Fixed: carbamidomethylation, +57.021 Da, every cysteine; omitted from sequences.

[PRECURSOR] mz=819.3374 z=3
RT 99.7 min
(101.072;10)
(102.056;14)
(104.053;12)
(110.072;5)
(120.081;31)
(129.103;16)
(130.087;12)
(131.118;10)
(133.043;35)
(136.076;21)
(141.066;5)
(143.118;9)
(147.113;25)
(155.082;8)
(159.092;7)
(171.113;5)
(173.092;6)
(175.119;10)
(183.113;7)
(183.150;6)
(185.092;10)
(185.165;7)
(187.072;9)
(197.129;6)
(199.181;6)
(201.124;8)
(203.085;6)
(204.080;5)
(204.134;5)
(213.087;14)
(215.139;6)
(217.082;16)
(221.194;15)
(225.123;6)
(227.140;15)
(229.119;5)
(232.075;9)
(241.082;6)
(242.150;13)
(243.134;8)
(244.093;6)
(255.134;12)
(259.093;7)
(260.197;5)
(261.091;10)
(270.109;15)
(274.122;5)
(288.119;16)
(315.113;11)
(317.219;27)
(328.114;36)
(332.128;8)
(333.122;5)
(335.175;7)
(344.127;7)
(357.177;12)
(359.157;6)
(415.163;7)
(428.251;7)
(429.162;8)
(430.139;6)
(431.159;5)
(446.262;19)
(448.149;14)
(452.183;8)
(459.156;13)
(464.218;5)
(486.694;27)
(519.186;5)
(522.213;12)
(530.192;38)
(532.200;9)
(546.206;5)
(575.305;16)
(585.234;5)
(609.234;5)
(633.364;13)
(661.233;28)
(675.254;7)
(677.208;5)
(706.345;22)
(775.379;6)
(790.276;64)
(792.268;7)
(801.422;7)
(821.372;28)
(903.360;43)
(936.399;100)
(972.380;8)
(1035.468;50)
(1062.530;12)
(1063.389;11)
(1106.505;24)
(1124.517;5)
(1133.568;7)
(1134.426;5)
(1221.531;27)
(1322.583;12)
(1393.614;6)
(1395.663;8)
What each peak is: 147.11 is y(1), 260.20 is y(2), 317.22 is y(3), 446.26 is y(4), 575.31 is y(5), 706.35 is y(6), 821.37 is y(7), 936.40 is y(8), 1035.47 is y(9), 1106.51 is y(10), 1221.53 is y(11), 1322.58 is y(12), 1393.61 is y(13), 213.09 is b(2), 328.11 is b(3), 459.16 is b(4), 530.19 is b(5), 661.23 is b(6), 790.28 is b(7), 903.36 is b(8), 1063.39 is b(9), 1134.43 is b(10), 129.10 is y(1)-H2O, 130.09 is y(1)-NH3, 428.25 is y(4)-H2O, 185.09 is a(2), 431.16 is a(4), 143.12 is internal AV-CO, 155.08 is internal AT-H2O, 171.11 is internal AV, 173.09 is internal AT, 187.07 is internal DA, 203.09 is internal MA, 204.08 is internal CA-CO, 215.14 is internal EI-CO, 217.08 is internal TD, 225.12 is internal EI-H2O, 232.08 is internal CA, 241.08 is internal EE-H2O, 243.13 is internal EI, 259.09 is internal EE, 261.09 is internal ME, 270.11 is internal ATD-H2O, 274.12 is internal IC, 288.12 is internal ATD, 315.11 is internal CAT-H2O, 332.13 is internal AME, 333.12 is internal CAT, 344.13 is internal PDM, 359.16 is internal ATDA, 415.16 is internal PDMA, 448.15 is internal CATD, 546.21 is internal PDMAM, 102.06 is Imm-E, 104.05 is Imm-M, 133.04 is Imm-C(cam)
Best hit: DPDMAMEICATDAVDDMEEGLK
Conf.: 98%
PTMs: only the fixed ones
Elemental formula: C98H158N24O41S4
Calculated monoisotopic mass: 2454.9899 Da
Explained intensity: 70%
Bond coverage: 20 of 21
Protein: Pre-rRNA-processing protein TSR1 homolog (TSR1, Q2NL82)
Position in protein: 321-342
Species: Homo sapiens
Observed mass: 2454.990 Da

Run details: Sampled organism(s): Homo sapiens. Recorded for this sample: material: kidney tissue; method: LC-MS/MS, Q Exactive HF. Peptides were generated by digestion with trypsin. For these spectra the fragmentation method was HCD.